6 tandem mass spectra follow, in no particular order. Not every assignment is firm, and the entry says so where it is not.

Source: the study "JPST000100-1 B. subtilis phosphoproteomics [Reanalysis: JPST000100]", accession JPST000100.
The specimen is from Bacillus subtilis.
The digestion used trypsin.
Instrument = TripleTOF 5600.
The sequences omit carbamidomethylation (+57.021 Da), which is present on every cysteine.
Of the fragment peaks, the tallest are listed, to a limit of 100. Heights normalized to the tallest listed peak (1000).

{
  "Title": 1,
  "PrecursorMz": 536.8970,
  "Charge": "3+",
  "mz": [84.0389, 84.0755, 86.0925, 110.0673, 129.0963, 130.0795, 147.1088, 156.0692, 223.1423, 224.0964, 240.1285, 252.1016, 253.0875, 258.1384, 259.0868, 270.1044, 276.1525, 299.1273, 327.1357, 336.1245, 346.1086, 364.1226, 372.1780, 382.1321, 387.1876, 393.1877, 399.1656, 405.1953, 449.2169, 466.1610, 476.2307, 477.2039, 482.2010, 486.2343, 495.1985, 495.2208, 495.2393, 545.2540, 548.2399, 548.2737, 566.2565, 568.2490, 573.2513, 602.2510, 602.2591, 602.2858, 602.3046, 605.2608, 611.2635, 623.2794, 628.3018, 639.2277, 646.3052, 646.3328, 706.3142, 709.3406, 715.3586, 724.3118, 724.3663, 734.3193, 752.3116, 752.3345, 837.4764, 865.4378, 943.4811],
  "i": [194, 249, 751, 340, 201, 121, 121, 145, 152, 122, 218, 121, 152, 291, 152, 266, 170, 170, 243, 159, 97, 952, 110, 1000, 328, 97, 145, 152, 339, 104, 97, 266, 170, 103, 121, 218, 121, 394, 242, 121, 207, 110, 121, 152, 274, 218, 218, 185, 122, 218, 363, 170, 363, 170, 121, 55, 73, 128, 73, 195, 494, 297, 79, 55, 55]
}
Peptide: EDHIAGEITS[Phospho]AEEK
Match confidence: high
Not ruled out: EDHIAGEIT[Phospho]SAEEK [very low]
Positional isomers that this scan does not fully resolve.
Precursor mass error: -1.5 ppm
Share of listed intensity explained: 42%
Peak assignments, taking the likeliest candidate:
y1: 147.1088
y2: 276.1525
y3: 405.1953
y4: 476.2307
b3: 382.1321
b4: 495.2208
b5: 566.2565
b6: 623.2794
b7: 752.3116
y2-H2O: 258.1384
y3-H2O: 387.1876
y5-H3PO4: 545.2540
y6-H3PO4: 646.3052
b3-H2O: 364.1226
b4-H2O: 477.2039
b5-H2O: 548.2399
b6-H2O: 605.2608
b7-H2O: 734.3193

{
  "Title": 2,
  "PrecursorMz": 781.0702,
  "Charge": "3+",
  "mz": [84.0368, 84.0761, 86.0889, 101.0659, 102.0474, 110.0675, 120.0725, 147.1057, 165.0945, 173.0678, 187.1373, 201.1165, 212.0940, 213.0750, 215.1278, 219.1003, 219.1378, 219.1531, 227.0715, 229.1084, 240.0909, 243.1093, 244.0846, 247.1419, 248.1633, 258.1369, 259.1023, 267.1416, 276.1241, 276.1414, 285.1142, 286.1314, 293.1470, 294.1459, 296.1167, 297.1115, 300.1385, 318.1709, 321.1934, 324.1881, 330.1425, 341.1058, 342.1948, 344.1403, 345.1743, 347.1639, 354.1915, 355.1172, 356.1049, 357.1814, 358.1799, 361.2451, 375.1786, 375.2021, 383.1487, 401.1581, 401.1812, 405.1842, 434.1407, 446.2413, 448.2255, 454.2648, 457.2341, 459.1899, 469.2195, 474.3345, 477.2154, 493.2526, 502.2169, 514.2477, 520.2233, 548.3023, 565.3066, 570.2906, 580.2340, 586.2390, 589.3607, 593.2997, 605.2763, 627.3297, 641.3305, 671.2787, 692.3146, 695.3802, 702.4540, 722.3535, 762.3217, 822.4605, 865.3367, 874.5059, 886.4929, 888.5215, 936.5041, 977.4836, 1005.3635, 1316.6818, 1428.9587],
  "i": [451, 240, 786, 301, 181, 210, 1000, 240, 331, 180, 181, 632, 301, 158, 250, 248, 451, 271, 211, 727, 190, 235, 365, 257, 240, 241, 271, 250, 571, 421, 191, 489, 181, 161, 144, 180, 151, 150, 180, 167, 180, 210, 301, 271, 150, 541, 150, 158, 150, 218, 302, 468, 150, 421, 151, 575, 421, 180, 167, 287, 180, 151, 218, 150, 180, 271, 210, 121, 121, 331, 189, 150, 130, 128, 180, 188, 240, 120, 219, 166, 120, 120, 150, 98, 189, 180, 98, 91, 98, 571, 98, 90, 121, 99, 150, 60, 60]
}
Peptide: VFQAFFQEDQNIGDIDILTK
Match confidence: high
Not ruled out: none
Precursor mass error: +10.7 ppm
Share of listed intensity explained: 13%
Peak assignments:
y2: 248.1633
y3: 361.2451
y4: 474.3345
y5: 589.3607
b2: 247.1419
b3: 375.2021
b4: 446.2413
b5: 593.2997
b3-NH3: 358.1799
b6-H2O: 722.3535
a2: 219.1531

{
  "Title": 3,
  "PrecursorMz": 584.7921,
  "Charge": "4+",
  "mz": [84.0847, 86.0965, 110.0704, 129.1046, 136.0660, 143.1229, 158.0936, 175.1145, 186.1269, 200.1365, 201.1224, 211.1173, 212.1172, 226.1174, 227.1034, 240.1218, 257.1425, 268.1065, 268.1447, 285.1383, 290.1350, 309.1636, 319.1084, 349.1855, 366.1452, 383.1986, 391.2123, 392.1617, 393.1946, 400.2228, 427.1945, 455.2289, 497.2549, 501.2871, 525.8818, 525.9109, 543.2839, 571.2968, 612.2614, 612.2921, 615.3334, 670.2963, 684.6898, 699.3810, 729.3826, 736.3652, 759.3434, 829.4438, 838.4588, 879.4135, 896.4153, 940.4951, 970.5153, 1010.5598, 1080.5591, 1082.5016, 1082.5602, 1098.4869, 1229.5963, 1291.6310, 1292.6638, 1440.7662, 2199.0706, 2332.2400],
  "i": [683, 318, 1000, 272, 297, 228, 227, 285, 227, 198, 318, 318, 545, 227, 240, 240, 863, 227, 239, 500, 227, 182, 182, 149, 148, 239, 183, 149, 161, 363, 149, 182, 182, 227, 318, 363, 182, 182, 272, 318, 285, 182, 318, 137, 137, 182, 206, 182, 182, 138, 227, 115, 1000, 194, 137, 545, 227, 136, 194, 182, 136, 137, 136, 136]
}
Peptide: HFPNREDLLEDARQNTPAGR
Match confidence: high
Not ruled out: none
Precursor mass error: -1.1 ppm
Share of listed intensity explained: 36%
Peak assignments:
y4: 400.2228
y5: 501.2871
y6: 615.3334
y9: 970.5153
y10++: 543.2839
y13: 1440.7662
y18+++: 684.6898
y19: 2199.0706
b2: 285.1383
b7: 896.4153
y1-NH3: 158.0936
y4-NH3: 383.1986
a2: 257.1425
internal PNRE: 497.2549
imm(L/I): 86.0965
imm(H): 110.0704

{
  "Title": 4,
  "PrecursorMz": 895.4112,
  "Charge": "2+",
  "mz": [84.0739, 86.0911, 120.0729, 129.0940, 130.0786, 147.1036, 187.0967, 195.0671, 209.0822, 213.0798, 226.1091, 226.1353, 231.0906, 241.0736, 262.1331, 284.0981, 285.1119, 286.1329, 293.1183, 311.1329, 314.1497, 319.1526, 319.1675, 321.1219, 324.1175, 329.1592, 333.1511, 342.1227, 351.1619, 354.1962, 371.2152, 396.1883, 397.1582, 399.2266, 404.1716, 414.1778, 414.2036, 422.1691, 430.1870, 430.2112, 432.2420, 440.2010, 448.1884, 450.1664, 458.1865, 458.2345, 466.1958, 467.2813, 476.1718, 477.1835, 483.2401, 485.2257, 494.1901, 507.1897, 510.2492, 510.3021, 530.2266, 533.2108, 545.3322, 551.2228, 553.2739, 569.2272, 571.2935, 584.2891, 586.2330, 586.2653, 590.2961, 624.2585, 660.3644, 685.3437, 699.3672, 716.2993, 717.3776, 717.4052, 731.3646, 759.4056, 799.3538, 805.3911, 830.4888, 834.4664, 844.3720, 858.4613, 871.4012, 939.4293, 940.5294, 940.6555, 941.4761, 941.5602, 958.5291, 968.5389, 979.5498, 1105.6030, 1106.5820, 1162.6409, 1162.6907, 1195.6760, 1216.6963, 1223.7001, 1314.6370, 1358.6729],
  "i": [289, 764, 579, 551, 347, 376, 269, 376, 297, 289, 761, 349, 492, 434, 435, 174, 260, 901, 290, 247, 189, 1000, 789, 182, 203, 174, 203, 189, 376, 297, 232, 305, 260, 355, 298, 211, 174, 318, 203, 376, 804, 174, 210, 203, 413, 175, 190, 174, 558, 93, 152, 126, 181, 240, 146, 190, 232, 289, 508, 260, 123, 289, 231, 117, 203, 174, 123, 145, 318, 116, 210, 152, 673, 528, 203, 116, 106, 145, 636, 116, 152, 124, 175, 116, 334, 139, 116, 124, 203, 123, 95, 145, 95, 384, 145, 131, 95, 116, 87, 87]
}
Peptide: EETS[Phospho]TGFQLGDLIGDK
Match confidence: moderate
Not ruled out: EET[Phospho]STGFQLGDLIGDK [very low]; EETST[Phospho]GFQLGDLIGDK [very low]
Positional isomers that this scan does not fully resolve.
Peak assignments, taking the likeliest candidate:
y3: 319.1675
y4: 432.2420
y5: 545.3322
y6: 660.3644
y7: 717.3776
y9: 958.5291
y10: 1105.6030
y11: 1162.6409
y7-H2O: 699.3672
y9-H2O: 940.5294

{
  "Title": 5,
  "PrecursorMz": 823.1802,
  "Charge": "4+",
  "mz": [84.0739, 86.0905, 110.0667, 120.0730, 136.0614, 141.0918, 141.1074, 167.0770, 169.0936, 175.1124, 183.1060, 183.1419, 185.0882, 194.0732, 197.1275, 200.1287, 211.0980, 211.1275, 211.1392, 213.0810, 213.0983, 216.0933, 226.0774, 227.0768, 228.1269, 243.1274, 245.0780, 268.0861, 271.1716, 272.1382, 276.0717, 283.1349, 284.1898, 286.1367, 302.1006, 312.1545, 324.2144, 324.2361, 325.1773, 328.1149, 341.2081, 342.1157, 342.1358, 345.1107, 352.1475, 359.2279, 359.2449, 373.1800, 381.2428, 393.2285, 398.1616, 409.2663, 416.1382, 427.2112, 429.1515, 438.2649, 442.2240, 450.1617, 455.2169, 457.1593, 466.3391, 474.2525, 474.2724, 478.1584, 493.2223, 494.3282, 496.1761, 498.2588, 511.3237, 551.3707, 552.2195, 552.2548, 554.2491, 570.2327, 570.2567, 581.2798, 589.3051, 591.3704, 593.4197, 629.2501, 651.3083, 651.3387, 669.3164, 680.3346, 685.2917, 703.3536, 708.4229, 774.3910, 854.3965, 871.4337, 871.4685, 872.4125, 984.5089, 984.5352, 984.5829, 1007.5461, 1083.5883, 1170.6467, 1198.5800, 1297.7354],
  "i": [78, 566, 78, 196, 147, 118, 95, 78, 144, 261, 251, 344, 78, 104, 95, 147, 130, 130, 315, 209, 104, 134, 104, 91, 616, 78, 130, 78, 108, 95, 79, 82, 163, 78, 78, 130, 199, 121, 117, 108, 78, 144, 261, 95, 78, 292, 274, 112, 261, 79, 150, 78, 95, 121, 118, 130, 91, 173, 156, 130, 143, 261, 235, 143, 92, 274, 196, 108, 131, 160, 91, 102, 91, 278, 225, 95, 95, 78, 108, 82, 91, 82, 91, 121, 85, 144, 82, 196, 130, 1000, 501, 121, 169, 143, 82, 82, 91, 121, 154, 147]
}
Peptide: LNIPIIGIVDTNCDPDEIDVVIPANDDAIR
Match confidence: low
Not ruled out: none
Peak assignments:
y3: 359.2449
y4: 474.2724
y5: 589.3051
y6: 703.3536
y7: 774.3910
y8: 871.4337
y9: 984.5089
y10: 1083.5883
b4: 438.2649
b5: 551.3707
y2-NH3: 271.1716
y8-NH3: 854.3965
y8-H2O++: 427.2112

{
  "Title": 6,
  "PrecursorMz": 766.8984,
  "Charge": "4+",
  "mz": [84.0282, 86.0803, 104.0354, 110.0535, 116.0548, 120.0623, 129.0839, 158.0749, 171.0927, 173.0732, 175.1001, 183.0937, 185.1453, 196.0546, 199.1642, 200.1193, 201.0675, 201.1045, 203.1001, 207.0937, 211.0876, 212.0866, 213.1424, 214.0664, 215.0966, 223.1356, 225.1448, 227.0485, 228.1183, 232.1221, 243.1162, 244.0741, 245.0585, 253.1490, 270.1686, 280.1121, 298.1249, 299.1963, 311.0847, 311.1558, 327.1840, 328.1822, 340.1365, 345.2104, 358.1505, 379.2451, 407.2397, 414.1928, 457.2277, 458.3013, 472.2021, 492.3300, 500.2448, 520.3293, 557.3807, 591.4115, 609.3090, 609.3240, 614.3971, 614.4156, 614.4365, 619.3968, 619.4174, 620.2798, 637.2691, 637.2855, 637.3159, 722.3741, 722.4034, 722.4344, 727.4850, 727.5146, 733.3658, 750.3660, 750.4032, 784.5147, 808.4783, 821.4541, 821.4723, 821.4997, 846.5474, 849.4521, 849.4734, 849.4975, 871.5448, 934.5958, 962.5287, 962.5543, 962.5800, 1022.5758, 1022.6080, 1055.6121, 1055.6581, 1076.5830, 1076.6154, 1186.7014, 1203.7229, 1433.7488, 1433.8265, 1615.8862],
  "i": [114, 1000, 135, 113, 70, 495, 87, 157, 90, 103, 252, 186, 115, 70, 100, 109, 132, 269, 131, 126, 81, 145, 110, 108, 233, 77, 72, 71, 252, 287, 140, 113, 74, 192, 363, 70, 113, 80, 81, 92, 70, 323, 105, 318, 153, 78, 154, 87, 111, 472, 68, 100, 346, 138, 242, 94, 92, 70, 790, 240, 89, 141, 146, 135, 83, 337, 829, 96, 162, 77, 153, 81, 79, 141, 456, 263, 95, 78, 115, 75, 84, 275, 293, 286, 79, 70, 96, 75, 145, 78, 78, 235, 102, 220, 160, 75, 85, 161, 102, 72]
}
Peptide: DDIRHIVLNLEDLS[Phospho]FMDSSGLGVILGR
Match confidence: moderate
Not ruled out: DDIRHIVLNLEDLSFMDS[Phospho]SGLGVILGR [very low]
Positional isomers that this scan does not fully resolve.
Peak assignments, taking the likeliest candidate:
y4: 458.3013
y5: 557.3807
y6: 614.3971
y7: 727.4850
y8: 784.5147
y9: 871.5448
b4: 500.2448
b5: 637.3159
b6: 750.4032
b7: 849.4521
b8: 962.5543
b9: 1076.5830
b12: 1433.7488
y6-NH3++: 299.1963
y11-H2O: 1055.6121
b5-NH3: 620.2798
b6-NH3: 733.3658
b14-H3PO4: 1615.8862
a6: 722.4034
a7: 821.4723